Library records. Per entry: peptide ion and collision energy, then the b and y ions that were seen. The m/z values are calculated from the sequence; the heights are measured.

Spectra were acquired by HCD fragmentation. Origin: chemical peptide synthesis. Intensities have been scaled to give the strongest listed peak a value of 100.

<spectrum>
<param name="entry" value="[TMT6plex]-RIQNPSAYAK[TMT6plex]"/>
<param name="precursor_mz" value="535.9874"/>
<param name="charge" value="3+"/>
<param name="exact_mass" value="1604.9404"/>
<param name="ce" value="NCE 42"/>
<msms>
<p mz="193.639" intensity="16.0" label="b_1++"/>
<p mz="250.181" intensity="3.0" label="b_2++"/>
<p mz="305.692" intensity="6.0" label="y_3++"/>
<p mz="314.211" intensity="17.0" label="b_3++"/>
<p mz="371.232" intensity="36.0" label="b_4++"/>
<p mz="376.276" intensity="71.0" label="y_1"/>
<p mz="386.271" intensity="15.0" label="b_1"/>
<p mz="419.758" intensity="33.0" label="b_5++"/>
<p mz="433.253" intensity="2.0" label="y_6++"/>
<p mz="447.313" intensity="100.0" label="y_2"/>
<p mz="463.274" intensity="63.0" label="b_6++"/>
<p mz="498.793" intensity="30.0" label="b_7++"/>
<p mz="499.355" intensity="13.0" label="b_2"/>
<p mz="580.325" intensity="16.0" label="b_8++"/>
<p mz="610.376" intensity="95.0" label="y_3"/>
<p mz="615.843" intensity="5.0" label="b_9++"/>
<p mz="627.414" intensity="16.0" label="b_3"/>
<p mz="681.413" intensity="50.0" label="y_4"/>
<p mz="741.457" intensity="31.0" label="b_4"/>
<p mz="768.445" intensity="32.0" label="y_5"/>
<p mz="865.498" intensity="22.0" label="y_6"/>
<p mz="925.542" intensity="6.0" label="b_6"/>
<p mz="979.541" intensity="6.0" label="y_7"/>
<p mz="996.579" intensity="10.0" label="b_7"/>
<p mz="1159.642" intensity="4.0" label="b_8"/>
<p mz="1230.679" intensity="3.0" label="b_9"/>
</msms>
</spectrum>

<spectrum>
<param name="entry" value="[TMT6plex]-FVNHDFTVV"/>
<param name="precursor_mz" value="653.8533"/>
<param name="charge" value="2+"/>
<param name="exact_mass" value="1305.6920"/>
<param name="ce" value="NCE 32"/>
<msms>
<p mz="217.155" intensity="3.4" label="y_2"/>
<p mz="364.208" intensity="10.3" label="b_4++"/>
<p mz="377.239" intensity="1.1" label="b_1"/>
<p mz="421.722" intensity="100.0" label="b_5++"/>
<p mz="476.307" intensity="2.3" label="b_2"/>
<p mz="495.256" intensity="36.8" label="b_6++"/>
<p mz="545.780" intensity="29.9" label="b_7++"/>
<p mz="590.350" intensity="11.5" label="b_3"/>
<p mz="595.314" intensity="5.7" label="b_8++"/>
<p mz="727.409" intensity="5.7" label="b_4"/>
<p mz="842.436" intensity="6.9" label="b_5"/>
<p mz="989.504" intensity="1.1" label="b_6"/>
</msms>
</spectrum>

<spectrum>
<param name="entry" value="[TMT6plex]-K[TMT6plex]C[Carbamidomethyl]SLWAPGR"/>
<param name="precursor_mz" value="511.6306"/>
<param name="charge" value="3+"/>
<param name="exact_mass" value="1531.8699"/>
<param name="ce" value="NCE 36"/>
<msms>
<p mz="175.119" intensity="56.0" label="y_1"/>
<p mz="232.140" intensity="3.0" label="y_2"/>
<p mz="294.218" intensity="14.0" label="b_1++"/>
<p mz="329.193" intensity="35.0" label="y_3"/>
<p mz="374.233" intensity="12.0" label="b_2++"/>
<p mz="400.230" intensity="28.0" label="y_4"/>
<p mz="417.749" intensity="40.0" label="b_3++"/>
<p mz="474.291" intensity="71.0" label="b_4++"/>
<p mz="567.331" intensity="89.0" label="b_5++"/>
<p mz="586.310" intensity="41.0" label="y_5"/>
<p mz="587.428" intensity="3.0" label="b_1"/>
<p mz="602.849" intensity="100.0" label="b_6++"/>
<p mz="651.376" intensity="3.0" label="b_7++"/>
<p mz="679.886" intensity="34.0" label="b_8++"/>
<p mz="699.394" intensity="20.0" label="y_6"/>
<p mz="786.426" intensity="16.0" label="y_7"/>
<p mz="834.491" intensity="4.0" label="b_3"/>
<p mz="946.456" intensity="19.0" label="y_8"/>
<p mz="947.575" intensity="4.0" label="b_4"/>
<p mz="1133.654" intensity="3.0" label="b_5"/>
<p mz="1204.691" intensity="5.0" label="b_6"/>
</msms>
</spectrum>

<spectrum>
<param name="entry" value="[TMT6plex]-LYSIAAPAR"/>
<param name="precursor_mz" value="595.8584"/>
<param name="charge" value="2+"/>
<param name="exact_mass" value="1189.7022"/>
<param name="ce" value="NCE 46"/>
<msms>
<p mz="175.119" intensity="100.0" label="y_1"/>
<p mz="246.156" intensity="4.0" label="y_2"/>
<p mz="343.209" intensity="36.4" label="y_3"/>
<p mz="343.254" intensity="60.6" label="b_1"/>
<p mz="414.246" intensity="19.2" label="y_4"/>
<p mz="485.283" intensity="20.2" label="y_5"/>
<p mz="506.318" intensity="30.3" label="b_2"/>
<p mz="593.350" intensity="72.7" label="b_3"/>
<p mz="598.367" intensity="11.1" label="y_6"/>
<p mz="685.399" intensity="22.2" label="y_7"/>
<p mz="706.434" intensity="47.5" label="b_4"/>
<p mz="777.471" intensity="59.6" label="b_5"/>
<p mz="848.462" intensity="48.5" label="y_8"/>
</msms>
</spectrum>

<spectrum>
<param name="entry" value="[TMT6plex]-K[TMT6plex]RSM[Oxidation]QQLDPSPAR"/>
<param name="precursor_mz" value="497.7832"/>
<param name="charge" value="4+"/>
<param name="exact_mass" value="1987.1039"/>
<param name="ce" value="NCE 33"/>
<msms>
<p mz="172.108" intensity="1.0" label="y_3++"/>
<p mz="175.119" intensity="9.1" label="y_1"/>
<p mz="246.156" intensity="1.0" label="y_2"/>
<p mz="264.150" intensity="16.2" label="y_5++"/>
<p mz="321.664" intensity="1.0" label="y_6++"/>
<p mz="326.537" intensity="2.0" label="b_4+++"/>
<p mz="343.209" intensity="21.2" label="y_3"/>
<p mz="369.223" intensity="2.0" label="b_5+++"/>
<p mz="411.909" intensity="18.2" label="b_6+++"/>
<p mz="430.241" intensity="10.1" label="y_4"/>
<p mz="449.604" intensity="7.1" label="b_7+++"/>
<p mz="487.946" intensity="100.0" label="b_8+++"/>
<p mz="520.297" intensity="2.0" label="b_9+++"/>
<p mz="527.294" intensity="99.0" label="y_5"/>
<p mz="549.308" intensity="3.0" label="b_10+++"/>
<p mz="553.331" intensity="2.0" label="b_5++"/>
<p mz="617.361" intensity="8.1" label="b_6++"/>
<p mz="642.321" intensity="6.1" label="y_6"/>
<p mz="673.903" intensity="2.0" label="b_7++"/>
<p mz="731.416" intensity="12.1" label="b_8++"/>
<p mz="755.405" intensity="2.0" label="y_7"/>
<p mz="823.458" intensity="1.0" label="b_10++"/>
</msms>
</spectrum>

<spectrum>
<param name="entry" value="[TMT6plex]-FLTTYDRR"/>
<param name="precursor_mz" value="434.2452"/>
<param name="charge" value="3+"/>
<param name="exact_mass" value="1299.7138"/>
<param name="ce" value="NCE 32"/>
<msms>
<p mz="166.114" intensity="100.0" label="y_2++"/>
<p mz="175.119" intensity="38.0" label="y_1"/>
<p mz="223.627" intensity="21.0" label="y_3++"/>
<p mz="305.159" intensity="10.0" label="y_4++"/>
<p mz="331.220" intensity="16.0" label="y_2"/>
<p mz="355.683" intensity="5.0" label="y_5++"/>
<p mz="377.239" intensity="43.0" label="b_1"/>
<p mz="406.206" intensity="5.0" label="y_6++"/>
<p mz="446.247" intensity="5.0" label="y_3"/>
<p mz="462.749" intensity="10.0" label="y_7++"/>
<p mz="490.323" intensity="39.0" label="b_2"/>
<p mz="563.808" intensity="11.0" label="b_7++"/>
<p mz="591.370" intensity="22.0" label="b_3"/>
<p mz="609.310" intensity="3.0" label="y_4"/>
<p mz="692.418" intensity="15.0" label="b_4"/>
<p mz="710.358" intensity="2.0" label="y_5"/>
<p mz="811.406" intensity="2.0" label="y_6"/>
<p mz="855.481" intensity="3.0" label="b_5"/>
<p mz="924.490" intensity="1.0" label="y_7"/>
<p mz="970.508" intensity="25.0" label="b_6"/>
</msms>
</spectrum>

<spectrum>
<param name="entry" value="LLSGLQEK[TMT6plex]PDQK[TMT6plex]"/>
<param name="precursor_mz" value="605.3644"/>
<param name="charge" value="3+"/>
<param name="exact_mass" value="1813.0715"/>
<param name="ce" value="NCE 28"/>
<msms>
<p mz="227.175" intensity="18.2" label="b_2"/>
<p mz="358.711" intensity="13.6" label="y_4++"/>
<p mz="371.229" intensity="9.1" label="b_4"/>
<p mz="376.276" intensity="13.6" label="y_1"/>
<p mz="504.334" intensity="18.2" label="y_2"/>
<p mz="537.340" intensity="27.3" label="y_5++"/>
<p mz="549.840" intensity="13.6" label="b_8++"/>
<p mz="601.861" intensity="31.8" label="y_6++"/>
<p mz="665.890" intensity="40.9" label="y_7++"/>
<p mz="716.414" intensity="77.3" label="y_4"/>
<p mz="722.432" intensity="9.1" label="y_8++"/>
<p mz="750.943" intensity="18.2" label="y_9++"/>
<p mz="794.459" intensity="100.0" label="y_10++"/>
<p mz="851.001" intensity="4.5" label="y_11++"/>
</msms>
</spectrum>

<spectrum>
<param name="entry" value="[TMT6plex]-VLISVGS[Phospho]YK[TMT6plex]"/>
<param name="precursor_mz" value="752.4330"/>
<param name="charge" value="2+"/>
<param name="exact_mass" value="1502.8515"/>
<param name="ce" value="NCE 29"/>
<msms>
<p mz="329.239" intensity="100.0" label="b_1"/>
<p mz="376.276" intensity="87.0" label="y_1"/>
<p mz="442.323" intensity="87.0" label="b_2"/>
<p mz="539.339" intensity="87.0" label="y_2"/>
<p mz="555.407" intensity="100.0" label="b_3"/>
<p mz="642.439" intensity="46.0" label="b_4"/>
<p mz="706.337" intensity="9.0" label="y_3"/>
<p mz="741.507" intensity="28.0" label="b_5"/>
<p mz="798.529" intensity="15.0" label="b_6"/>
<p mz="949.459" intensity="29.0" label="y_6"/>
<p mz="1062.543" intensity="13.0" label="y_7"/>
<p mz="1175.627" intensity="17.0" label="y_8"/>
</msms>
</spectrum>

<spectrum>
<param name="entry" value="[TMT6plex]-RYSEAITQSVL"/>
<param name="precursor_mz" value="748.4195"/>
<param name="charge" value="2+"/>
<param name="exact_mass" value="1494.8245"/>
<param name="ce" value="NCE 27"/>
<msms>
<p mz="231.170" intensity="9.0" label="y_2"/>
<p mz="318.202" intensity="2.0" label="y_3"/>
<p mz="446.261" intensity="3.0" label="y_4"/>
<p mz="475.269" intensity="8.0" label="b_6++"/>
<p mz="525.793" intensity="6.0" label="b_7++"/>
<p mz="547.309" intensity="4.0" label="y_5"/>
<p mz="589.822" intensity="37.0" label="b_8++"/>
<p mz="633.338" intensity="91.0" label="b_9++"/>
<p mz="682.872" intensity="100.0" label="b_10++"/>
<p mz="765.409" intensity="4.0" label="b_4"/>
<p mz="836.446" intensity="5.0" label="b_5"/>
<p mz="949.530" intensity="14.0" label="b_6"/>
<p mz="1050.578" intensity="8.0" label="b_7"/>
<p mz="1178.637" intensity="7.0" label="b_8"/>
<p mz="1265.669" intensity="7.0" label="b_9"/>
</msms>
</spectrum>

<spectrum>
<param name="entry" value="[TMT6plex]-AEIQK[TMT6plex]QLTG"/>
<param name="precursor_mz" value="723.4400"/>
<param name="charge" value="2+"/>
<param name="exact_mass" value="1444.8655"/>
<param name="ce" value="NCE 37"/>
<msms>
<p mz="177.087" intensity="2.0" label="y_2"/>
<p mz="301.207" intensity="31.0" label="b_1"/>
<p mz="430.250" intensity="63.0" label="b_2"/>
<p mz="514.829" intensity="39.0" label="b_5++"/>
<p mz="543.334" intensity="27.0" label="b_3"/>
<p mz="578.858" intensity="100.0" label="b_6++"/>
<p mz="635.400" intensity="54.0" label="b_7++"/>
<p mz="671.393" intensity="25.0" label="b_4"/>
<p mz="685.924" intensity="20.0" label="b_8++"/>
<p mz="775.488" intensity="20.0" label="y_5"/>
<p mz="903.546" intensity="15.0" label="y_6"/>
<p mz="1016.630" intensity="12.0" label="y_7"/>
<p mz="1028.651" intensity="3.0" label="b_5"/>
<p mz="1145.673" intensity="8.0" label="y_8"/>
</msms>
</spectrum>

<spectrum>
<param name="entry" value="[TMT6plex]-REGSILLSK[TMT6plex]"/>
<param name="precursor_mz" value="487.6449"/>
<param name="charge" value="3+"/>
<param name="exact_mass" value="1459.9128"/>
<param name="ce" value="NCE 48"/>
<msms>
<p mz="193.639" intensity="8.0" label="b_1++"/>
<p mz="258.161" intensity="5.0" label="b_2++"/>
<p mz="286.671" intensity="13.0" label="b_3++"/>
<p mz="330.187" intensity="52.0" label="b_4++"/>
<p mz="345.242" intensity="2.0" label="y_4++"/>
<p mz="376.276" intensity="50.0" label="y_1"/>
<p mz="386.729" intensity="20.0" label="b_5++"/>
<p mz="443.271" intensity="13.0" label="b_6++"/>
<p mz="445.300" intensity="4.0" label="y_6++"/>
<p mz="463.308" intensity="100.0" label="y_2"/>
<p mz="515.314" intensity="4.0" label="b_2"/>
<p mz="572.335" intensity="6.0" label="b_3"/>
<p mz="576.392" intensity="41.0" label="y_3"/>
<p mz="659.367" intensity="24.0" label="b_4"/>
<p mz="689.476" intensity="9.0" label="y_4"/>
<p mz="772.451" intensity="16.0" label="b_5"/>
<p mz="885.536" intensity="7.0" label="b_6"/>
</msms>
</spectrum>